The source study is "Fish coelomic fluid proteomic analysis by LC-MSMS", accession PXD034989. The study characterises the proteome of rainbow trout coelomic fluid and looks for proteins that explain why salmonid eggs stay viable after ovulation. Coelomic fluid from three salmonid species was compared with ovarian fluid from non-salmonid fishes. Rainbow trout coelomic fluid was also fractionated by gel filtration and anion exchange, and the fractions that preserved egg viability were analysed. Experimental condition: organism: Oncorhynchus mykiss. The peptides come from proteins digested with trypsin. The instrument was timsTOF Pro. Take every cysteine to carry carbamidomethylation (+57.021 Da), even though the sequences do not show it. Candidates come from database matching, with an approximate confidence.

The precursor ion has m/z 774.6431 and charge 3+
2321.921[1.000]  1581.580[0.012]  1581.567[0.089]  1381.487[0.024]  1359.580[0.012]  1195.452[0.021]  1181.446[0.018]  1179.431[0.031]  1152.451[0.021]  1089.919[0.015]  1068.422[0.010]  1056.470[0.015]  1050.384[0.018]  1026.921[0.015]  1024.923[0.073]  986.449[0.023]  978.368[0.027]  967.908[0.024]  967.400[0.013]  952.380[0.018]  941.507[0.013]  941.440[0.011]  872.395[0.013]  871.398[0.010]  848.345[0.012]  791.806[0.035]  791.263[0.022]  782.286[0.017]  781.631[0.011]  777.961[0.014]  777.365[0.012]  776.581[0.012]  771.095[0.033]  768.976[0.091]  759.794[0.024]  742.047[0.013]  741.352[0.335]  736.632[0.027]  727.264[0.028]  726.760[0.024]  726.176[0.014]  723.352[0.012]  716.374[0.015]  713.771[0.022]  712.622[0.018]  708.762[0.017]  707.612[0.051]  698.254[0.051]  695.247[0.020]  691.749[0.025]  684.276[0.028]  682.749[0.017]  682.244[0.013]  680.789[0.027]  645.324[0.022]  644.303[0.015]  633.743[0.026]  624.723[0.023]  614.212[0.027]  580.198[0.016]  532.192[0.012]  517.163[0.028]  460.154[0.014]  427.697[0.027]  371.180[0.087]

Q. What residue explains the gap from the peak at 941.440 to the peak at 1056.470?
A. A residue mass of 115.027, that of aspartate (D), matches the observed gap of 115.030.

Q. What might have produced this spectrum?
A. DASDSEDDKSESDAEPGTDSHK
ID confidence: 0.99

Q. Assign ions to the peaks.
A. 644.30 y6, 741.35 y7, 371.18 y7++, 941.44 y9, 1056.47 y10, 1359.58 y13, 967.40 y18++, 1024.92 y19++, 1068.42 y20++, 712.62 y20+++, 1050.38 b10, 1179.43 b11, 633.74 b12++, 1381.49 b13, 726.76 b14++, 1581.57 b15, 723.35 y7-H2O, 624.72 b12-H2O++, 682.24 b13-H2O++, 782.29 b15-H2O++, 768.98 precursor-NH3+++, 2321.92 precursor, 682.75 b13-H2O++ M+1, 727.26 b14++ M+1, 967.91 y18++ M+1